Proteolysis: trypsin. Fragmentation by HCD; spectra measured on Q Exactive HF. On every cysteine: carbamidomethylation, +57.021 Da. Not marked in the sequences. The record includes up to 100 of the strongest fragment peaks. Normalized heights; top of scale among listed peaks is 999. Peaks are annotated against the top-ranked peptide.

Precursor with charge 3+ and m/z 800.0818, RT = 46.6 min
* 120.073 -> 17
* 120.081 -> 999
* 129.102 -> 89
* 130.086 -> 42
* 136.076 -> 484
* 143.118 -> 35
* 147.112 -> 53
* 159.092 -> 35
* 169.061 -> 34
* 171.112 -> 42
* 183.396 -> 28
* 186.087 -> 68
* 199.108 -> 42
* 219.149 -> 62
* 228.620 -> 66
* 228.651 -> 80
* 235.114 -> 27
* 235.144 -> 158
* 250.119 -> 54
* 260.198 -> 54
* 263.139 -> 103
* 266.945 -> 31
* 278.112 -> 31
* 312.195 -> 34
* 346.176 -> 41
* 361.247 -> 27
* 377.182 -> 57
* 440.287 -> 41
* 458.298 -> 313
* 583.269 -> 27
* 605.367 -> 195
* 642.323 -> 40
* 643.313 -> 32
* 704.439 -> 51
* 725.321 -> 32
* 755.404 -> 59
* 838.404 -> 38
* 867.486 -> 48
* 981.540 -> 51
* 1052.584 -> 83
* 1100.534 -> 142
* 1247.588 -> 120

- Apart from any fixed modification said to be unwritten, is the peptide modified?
  None to report.

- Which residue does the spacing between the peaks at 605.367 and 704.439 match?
  Difference 99.072, in line with valine (V) (residue mass 99.068).

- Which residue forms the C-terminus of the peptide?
  Lysine, symbol K.

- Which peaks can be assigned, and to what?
  147.112 y1 | 260.198 y2 | 361.247 y3 | 458.298 y4 | 605.367 y5 | 704.439 y6 | 867.486 y7 | 981.540 y8 | 1052.584 y9 | 263.139 b2 | 642.323 b5 | 755.404 b6 | 1100.534 b9 | 1247.588 b10 | 129.102 y1-H2O | 130.086 y1-NH3 | 440.287 y4-H2O | 235.144 a2 | 143.118 int(VA-CO) | 171.112 int(VA) | 186.087 int(AN) | 199.108 int(PT) | 250.119 int(NY-CO) | 278.112 int(NY) | 312.195 int(PTL) | 346.176 int(FPT) | 377.182 int(NYV) | 120.081 imm. F | 136.076 imm. Y

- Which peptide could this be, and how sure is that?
  VYIEHLTEDFVANYVFPTLK
How sure: confident
Runners-up: nothing close